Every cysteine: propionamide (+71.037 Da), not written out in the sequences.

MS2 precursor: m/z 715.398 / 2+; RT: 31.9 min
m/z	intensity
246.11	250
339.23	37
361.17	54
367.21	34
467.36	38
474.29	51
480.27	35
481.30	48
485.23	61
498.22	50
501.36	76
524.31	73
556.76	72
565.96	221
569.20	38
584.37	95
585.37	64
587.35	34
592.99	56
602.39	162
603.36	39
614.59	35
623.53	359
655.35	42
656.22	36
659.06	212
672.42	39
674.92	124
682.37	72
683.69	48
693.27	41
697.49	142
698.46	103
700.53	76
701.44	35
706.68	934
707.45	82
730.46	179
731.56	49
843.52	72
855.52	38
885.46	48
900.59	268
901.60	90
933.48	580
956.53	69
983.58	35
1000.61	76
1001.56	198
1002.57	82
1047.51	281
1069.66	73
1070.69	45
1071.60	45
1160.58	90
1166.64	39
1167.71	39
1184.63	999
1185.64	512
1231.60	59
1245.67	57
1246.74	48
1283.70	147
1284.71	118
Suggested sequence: IADETGIKQIDVK
Est. probability: 99%
Elemental formula: C62H108N16O22 | Calculated monoisotopic mass: 1428.7824 Da | Matched intensity: 69% | Neutral mass: 1428.781 Da | Residues the ladder does not order: none
Matched peaks:
ion	m/z
y2	246.11
y3	361.17
y4	474.29
y5	602.39
y6	730.46
y7	843.52
y8	900.59
y9	1001.56
y9²⁺	501.36
y10²⁺	565.96
y11	1245.67
y11²⁺	623.53
y12²⁺	659.06
b6	587.35
b9	956.53
b10	1069.66
b11	1184.63
b12	1283.70
y5-H2O	584.37
y9-H2O	983.58
b6-H2O	569.20
b7-H2O	682.37
b11-H2O	1166.64
b11-NH3	1167.71
a7	672.42
precursor-H2O²⁺	706.68
y5+i	603.36
y6+i	731.56
y8+i	901.60
y9+i	1002.57
b10+i	1070.69
b11+i	1185.64
y11+i	1246.74
b12+i	1284.71

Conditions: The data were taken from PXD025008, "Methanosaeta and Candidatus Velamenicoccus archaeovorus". Recorded for this sample: run type: fraction series; organism: Methanosaeta and Candidatus Velamenicoccus archaeovorus (enrichment culture); material: cells; medium: methanogenic medium with limonene as carbon source; extract: 10 000 S pellet (10kS cells); fraction: gel slice 10. Digested with trypsin. Mass spectrometer LTQ Orbitrap Velos, fragmentation CID. Expect fragment mass errors of up to 0.5 m/z.